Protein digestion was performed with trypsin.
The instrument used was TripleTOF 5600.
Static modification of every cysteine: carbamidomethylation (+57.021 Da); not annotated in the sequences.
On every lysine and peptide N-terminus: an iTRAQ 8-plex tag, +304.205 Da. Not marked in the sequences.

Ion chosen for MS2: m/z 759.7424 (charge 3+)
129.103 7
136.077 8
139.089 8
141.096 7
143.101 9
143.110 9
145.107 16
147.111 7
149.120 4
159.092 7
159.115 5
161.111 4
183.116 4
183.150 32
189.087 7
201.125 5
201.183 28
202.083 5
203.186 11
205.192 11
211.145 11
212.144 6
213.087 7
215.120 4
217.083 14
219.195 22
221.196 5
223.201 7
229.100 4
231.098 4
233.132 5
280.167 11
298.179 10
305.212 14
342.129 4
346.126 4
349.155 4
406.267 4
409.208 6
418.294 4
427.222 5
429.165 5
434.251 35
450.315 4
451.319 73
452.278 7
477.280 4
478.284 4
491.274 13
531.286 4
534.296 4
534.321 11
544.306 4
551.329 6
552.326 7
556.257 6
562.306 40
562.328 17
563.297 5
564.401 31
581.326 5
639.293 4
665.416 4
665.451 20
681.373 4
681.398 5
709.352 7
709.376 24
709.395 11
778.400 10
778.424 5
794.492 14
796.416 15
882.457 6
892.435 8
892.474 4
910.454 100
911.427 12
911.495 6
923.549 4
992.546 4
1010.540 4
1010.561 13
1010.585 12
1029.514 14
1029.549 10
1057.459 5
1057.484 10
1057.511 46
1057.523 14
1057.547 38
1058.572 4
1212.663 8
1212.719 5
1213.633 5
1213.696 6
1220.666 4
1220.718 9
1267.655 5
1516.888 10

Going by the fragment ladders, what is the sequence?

The neutral mass of the precursor (m/z 759.7424, 3+) is 2276.205 Da.

Take water plus a proton (19.018) as the start and read the y series from the C-terminus:
y1 451.319: +432.301 = K(+304.21)
y2 564.401: +113.082 = L/I
y3 665.451: +101.050 = T
y4 794.492: +129.041 = E
y5 923.549: +129.057 = E
y ion 1220.718: +297.169 = unidentified residues
What is left from the last y ion to MH+: 1056.49 = unidentified residues

b series read N-terminus first; origin at a proton (1.007):
b1 434.251: +433.244 = E with the terminal +304.21
b2 491.274: +57.023 = G
b3 562.306: +71.032 = A
b4 709.376: +147.070 = F
b5 796.416: +87.040 = S
b6 910.454: +114.038 = N
b7 1057.523: +147.069 = F
b9 1267.655: +210.132 = possibly L/I + P (order not shown)

From b 1267.655, y 923.549 and the neutral mass: 87.02 = S

So far the sequence reads EGAFSNF[gap 210.132]SEETLK, with masses in place of the unread parts. L = Leu or Ile.

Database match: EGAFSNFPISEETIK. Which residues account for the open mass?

210.132: PI, 210.137 by calculation
Whole peptide: calculated 2276.215 Da, measured 2276.205.

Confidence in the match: 0.99
Peak labels:
183.150 → PI-CO internal
189.087 → SE-CO internal
201.125 → IS internal
202.083 → SN internal
211.145 → PI internal
213.087 → ET-H2O internal
217.083 → SE internal
231.098 → ET internal
305.212 → whole tag
346.126 → SEE internal
406.267 → a1
434.251 → b1
451.319 → y1
491.274 → b2
534.321 → a3
544.306 → b3-H2O
556.257 → PISEE internal
562.306 → b3
562.328 → y7^2+
564.401 → y2
665.451 → y3
709.376 → b4
778.400 → b5-H2O
794.492 → y4
796.416 → b5
882.457 → a6
892.435 → b6-H2O
910.454 → b6
923.549 → y5
992.546 → y6-H2O
1010.561 → y6
1057.523 → b7
1220.718 → y8
1267.655 → b9